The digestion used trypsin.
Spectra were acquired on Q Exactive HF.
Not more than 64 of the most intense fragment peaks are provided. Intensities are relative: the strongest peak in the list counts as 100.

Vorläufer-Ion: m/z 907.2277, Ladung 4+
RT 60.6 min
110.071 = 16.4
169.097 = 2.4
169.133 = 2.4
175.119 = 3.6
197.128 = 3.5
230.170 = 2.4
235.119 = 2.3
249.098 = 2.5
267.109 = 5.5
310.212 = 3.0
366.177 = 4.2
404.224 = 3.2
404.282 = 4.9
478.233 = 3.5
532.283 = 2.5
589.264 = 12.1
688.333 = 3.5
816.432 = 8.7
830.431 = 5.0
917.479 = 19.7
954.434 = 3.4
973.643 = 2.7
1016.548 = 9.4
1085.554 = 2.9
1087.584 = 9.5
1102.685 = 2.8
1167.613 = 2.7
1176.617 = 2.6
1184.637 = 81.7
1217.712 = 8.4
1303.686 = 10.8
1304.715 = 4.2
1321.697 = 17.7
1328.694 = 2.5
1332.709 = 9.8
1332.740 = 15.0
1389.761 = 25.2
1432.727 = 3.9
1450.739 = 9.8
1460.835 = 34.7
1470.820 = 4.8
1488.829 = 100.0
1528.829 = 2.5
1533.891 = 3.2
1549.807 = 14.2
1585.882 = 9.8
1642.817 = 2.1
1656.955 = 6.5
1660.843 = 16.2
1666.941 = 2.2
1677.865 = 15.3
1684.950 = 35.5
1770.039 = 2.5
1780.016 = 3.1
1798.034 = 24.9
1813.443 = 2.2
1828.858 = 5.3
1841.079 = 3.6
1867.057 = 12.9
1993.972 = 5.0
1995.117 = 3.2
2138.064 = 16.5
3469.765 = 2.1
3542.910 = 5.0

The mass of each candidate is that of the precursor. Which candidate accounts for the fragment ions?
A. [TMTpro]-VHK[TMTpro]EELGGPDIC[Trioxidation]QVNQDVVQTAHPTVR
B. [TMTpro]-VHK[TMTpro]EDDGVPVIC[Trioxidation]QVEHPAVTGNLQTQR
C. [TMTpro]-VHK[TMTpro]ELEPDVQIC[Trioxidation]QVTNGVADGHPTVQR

The answer is B.

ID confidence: 0.90
Interpreted peaks: immonium H (110.071), int PA (169.097), int VP-CO (169.133), y1 (175.119), int VP (197.128), int HP (235.119), int EH-H2O (249.098), int EH (267.109), int PVI (310.212), int VEH (366.177), y3 (404.224), b1 (404.282), y4 (532.283), int PVIC[Trioxidation]Q (589.264), int PVIC[Trioxidation]QV (688.333), y7 (816.432), y15-H2O^2 (830.431), y8 (917.479), b3 (973.643), y9 (1016.548), y10 (1087.584), b4 (1102.685), y11-NH3 (1167.613), y11 (1184.637), b5 (1217.712), y12-H2O (1303.686), y12 (1321.697), b6 (1332.740), b7 (1389.761), y13-H2O (1432.727), y13 (1450.739), a8 (1460.835), b8-H2O (1470.820), b8 (1488.829), y14 (1549.807), b9 (1585.882), a10 (1656.955), y15-NH3 (1660.843), b10-H2O (1666.941), y15 (1677.865), b10 (1684.950), a11 (1770.039), b11-H2O (1780.016), b11 (1798.034), prec^2 (1813.443), y16 (1828.858), y19 (2138.064)